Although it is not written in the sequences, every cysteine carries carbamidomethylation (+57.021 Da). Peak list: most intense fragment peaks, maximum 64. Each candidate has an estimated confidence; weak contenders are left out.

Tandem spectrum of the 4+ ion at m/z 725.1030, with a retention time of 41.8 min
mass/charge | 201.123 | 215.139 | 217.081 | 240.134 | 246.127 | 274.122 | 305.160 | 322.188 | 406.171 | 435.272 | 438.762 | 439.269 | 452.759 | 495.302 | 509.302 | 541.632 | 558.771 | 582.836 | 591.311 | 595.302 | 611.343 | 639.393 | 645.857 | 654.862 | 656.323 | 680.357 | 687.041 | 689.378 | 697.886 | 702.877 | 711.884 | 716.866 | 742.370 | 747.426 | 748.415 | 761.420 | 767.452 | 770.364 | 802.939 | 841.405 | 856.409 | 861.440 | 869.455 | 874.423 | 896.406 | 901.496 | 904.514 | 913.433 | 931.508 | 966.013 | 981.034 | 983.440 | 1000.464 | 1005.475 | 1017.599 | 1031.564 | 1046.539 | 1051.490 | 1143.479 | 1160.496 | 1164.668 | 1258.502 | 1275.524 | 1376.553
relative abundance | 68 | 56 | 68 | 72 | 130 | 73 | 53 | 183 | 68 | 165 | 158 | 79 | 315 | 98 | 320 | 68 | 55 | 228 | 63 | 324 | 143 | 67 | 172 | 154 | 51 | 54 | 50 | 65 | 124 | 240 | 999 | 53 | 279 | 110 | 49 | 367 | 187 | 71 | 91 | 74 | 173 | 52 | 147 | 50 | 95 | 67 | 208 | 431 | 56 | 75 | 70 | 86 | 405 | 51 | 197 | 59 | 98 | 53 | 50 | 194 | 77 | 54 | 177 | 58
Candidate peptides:
#1 ILRQQQHLFGSNVTDCSGNFCLFR (near certain)
Modified residues: only the fixed ones; Molecular formula: C125H193N39O37S2; Share of listed intensity explained: 78%; Bonds covered: 18 of 23; Stretches of unproven order: I1-Q5, F23-R24
Assigned peaks: int VT (201.123) | int TD (217.081) | int CL-CO (246.127) | int CL (274.122) | y2-NH3 (305.160) | y2 (322.188) | int FGSN (406.171) | y3 (435.272) | b7 2+ (452.759) | b8 2+ (509.302) | b14 3+ (541.632) | b9 2+ (582.836) | y4 (595.302) | b10 2+ (611.343) | b5 (639.393) | b11-H2O 2+ (645.857) | b11 2+ (654.862) | b12-H2O 2+ (702.877) | b12 2+ (711.884) | y5 (742.370) | b13 2+ (761.420) | b6 (767.452) | b14-H2O 2+ (802.939) | y6 (856.409) | b15 2+ (869.455) | y7-NH3 (896.406) | b7 (904.514) | y7 (913.433) | y8-NH3 (983.440) | y8 (1000.464) | b8 (1017.599) | y9-NH3 (1143.479) | y9 (1160.496) | b9 (1164.668) | y10-NH3 (1258.502) | y10 (1275.524)

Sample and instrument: Sample organism: Homo sapiens. Sample conditions: strain: primary adipose-derived stem cells; medium: StemPro E8 serum- and albumin-free medium; time: 24 h preconditioning; method: nanoUPLC C18 reversed phase, Q Exactive Plus, positive mode, label-free. The digesting enzyme was trypsin. Fragmentation was done with HCD.